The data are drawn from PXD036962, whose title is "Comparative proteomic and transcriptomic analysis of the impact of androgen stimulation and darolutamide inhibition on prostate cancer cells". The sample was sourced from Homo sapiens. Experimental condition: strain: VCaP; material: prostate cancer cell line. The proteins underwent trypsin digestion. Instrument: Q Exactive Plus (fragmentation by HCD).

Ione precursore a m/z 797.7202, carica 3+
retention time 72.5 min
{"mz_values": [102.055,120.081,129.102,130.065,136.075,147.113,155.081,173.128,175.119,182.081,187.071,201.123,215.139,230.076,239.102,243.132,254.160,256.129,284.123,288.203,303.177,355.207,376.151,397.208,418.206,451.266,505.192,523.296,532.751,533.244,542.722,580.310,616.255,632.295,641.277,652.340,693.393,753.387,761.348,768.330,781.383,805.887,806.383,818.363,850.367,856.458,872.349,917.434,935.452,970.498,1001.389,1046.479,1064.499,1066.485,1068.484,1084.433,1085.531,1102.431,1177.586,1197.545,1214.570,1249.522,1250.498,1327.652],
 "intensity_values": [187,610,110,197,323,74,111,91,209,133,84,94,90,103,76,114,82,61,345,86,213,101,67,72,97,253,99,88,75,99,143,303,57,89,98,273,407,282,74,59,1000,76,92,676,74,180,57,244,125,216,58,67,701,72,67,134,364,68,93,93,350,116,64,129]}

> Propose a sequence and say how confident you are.
RPTPAEEPGELEDNYLEYLR (prob. 99%)

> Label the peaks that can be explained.
102.06 (immonium E), 136.08 (immonium Y), 155.08 (internal PG), 175.12 (y1), 187.07 (internal GE), 215.14 (internal EL-CO), 230.08 (internal DN), 243.13 (internal EL), 254.16 (b2), 284.12 (internal EPG), 288.20 (y2), 355.21 (b3), 397.21 (internal PGEL), 451.27 (y3), 523.30 (b5), 532.75 (b10++), 580.31 (y4), 641.28 (internal PGELED), 652.34 (b6), 693.39 (y5), 753.39 (a7), 781.38 (b7), 805.89 (y13++), 806.38 (y13++ iso1), 856.46 (y6), 935.45 (b9), 970.50 (y7), 1046.48 (b10-H2O), 1064.50 (b10), 1085.53 (y8), 1177.59 (b11), 1197.55 (y9-NH3), 1214.57 (y9), 1327.65 (y10)

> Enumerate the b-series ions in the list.
b2, b3, b5, b6, b7, b9, b10 and b11.

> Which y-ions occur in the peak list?
y1, y2, y3, y4, y5, y6, y7, y8, y9, y10 and y13.

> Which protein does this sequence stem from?
FHF complex subunit HOOK-interacting protein 1B (FHIP1B, Q8N612), residues 537 to 556.

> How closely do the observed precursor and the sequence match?
A theoretical m/z of 797.7203 puts the error at -0.1 ppm.